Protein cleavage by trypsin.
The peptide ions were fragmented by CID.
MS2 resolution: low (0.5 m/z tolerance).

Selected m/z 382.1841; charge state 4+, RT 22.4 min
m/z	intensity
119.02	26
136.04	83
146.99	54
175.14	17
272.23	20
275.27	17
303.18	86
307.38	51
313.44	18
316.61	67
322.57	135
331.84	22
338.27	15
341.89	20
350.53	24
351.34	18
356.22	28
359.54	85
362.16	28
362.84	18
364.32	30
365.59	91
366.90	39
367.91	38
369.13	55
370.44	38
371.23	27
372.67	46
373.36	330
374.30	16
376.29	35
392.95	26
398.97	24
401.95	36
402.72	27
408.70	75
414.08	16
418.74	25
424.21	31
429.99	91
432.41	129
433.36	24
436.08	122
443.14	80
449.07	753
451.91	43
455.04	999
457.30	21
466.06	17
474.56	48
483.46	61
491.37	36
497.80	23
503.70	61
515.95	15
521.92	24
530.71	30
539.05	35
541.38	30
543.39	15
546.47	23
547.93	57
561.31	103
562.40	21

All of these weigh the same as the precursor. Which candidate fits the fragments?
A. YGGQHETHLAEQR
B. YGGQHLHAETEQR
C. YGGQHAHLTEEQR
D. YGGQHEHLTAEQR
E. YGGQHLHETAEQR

Candidate C. In terms of matched b and y ions, the counts are 13 for A, 13 for B, 17 for C, 14 for D and 14 for E.

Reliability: secure, 99%
Ions assigned:
136.04	Imm-Y
303.18	y2
365.59	b10+++
432.41	y3
433.36	y3 13C
436.08	y11+++
455.04	y12+++
561.31	y4
562.40	y4 13C